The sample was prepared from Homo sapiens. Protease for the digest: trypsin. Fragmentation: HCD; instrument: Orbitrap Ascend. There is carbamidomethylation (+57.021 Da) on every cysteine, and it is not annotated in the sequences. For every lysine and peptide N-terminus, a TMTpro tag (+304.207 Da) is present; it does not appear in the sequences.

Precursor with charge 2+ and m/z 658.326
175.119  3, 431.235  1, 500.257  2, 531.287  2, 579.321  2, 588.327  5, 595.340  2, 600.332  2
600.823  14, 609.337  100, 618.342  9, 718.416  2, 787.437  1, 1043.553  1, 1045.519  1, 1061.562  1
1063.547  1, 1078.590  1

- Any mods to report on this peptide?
  Yes, it is modified: phosphorylation on S4.

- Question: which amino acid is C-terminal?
  Arginine, i.e. R.

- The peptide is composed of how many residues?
  Peptide length = 7 residues.

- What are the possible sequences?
  RQES[Phospho]QQR
Match probability: 0.90
Alternatives: none

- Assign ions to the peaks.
  y1 at 175.119 | y3 at 431.235 | y4-H3PO4 at 500.257 | p-H3PO4²⁺ at 609.337 | b3 at 718.416 | b4-H3PO4 at 787.437 | b6-H3PO4 at 1043.553

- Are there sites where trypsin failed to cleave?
  Uncut after R1; total 1.